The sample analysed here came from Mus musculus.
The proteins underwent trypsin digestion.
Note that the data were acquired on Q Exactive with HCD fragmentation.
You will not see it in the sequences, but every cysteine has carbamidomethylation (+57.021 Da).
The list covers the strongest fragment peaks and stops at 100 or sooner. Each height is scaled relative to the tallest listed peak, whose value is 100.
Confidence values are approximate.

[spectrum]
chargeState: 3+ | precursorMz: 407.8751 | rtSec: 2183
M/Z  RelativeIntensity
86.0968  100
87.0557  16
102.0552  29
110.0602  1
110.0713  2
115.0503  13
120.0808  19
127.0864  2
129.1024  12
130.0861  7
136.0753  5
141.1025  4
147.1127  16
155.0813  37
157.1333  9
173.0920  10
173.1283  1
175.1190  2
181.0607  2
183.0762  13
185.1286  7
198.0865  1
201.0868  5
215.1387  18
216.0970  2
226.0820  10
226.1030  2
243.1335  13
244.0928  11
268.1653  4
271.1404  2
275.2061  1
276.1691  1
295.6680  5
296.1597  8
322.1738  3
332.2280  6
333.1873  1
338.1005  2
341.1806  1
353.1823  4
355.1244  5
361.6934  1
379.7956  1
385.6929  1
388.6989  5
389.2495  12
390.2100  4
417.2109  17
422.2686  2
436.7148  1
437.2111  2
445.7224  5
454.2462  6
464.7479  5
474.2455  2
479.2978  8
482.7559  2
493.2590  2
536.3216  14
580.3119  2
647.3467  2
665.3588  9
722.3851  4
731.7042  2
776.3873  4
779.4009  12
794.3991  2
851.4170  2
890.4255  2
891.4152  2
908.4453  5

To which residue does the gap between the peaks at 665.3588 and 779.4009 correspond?
Between the peaks lies a gap of 114.0421, matching asparagine (N), for which the residue mass is 114.0429.

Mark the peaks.
| m/z | ion |
|---|---|
| 147.1127 | y1 |
| 389.2495 | y2 |
| 536.3216 | y3 |
| 665.3588 | y4 |
| 333.1873 | y4++ |
| 779.4009 | y5 |
| 390.2100 | y5++ |
| 908.4453 | y6 |
| 341.1806 | y7+++ |
| 201.0868 | b2 |
| 129.1024 | y1-H2O |
| 130.0861 | y1-NH3 |
| 647.3467 | y4-H2O |
| 890.4255 | y6-H2O |
| 891.4152 | y6-NH3 |
| 445.7224 | y6-H2O++ |
| 183.0762 | b2-H2O |
| 296.1597 | b3-H2O |
| 102.0552 | a1 |
| 173.0920 | a2 |
| 157.1333 | int(AL-CO) |
| 185.1286 | int(AL) |
| 215.1387 | int(LE-CO) |
| 216.0970 | int(EN-CO) |
| 226.0820 | int(EN-H2O) |
| 243.1335 | int(LE) |
| 244.0928 | int(EN) |
| 86.0968 | immonium L/I |
| 87.0557 | immonium N |
| 120.0808 | immonium F |

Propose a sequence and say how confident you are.
EALENEFK(gg)K
Certainty: 99%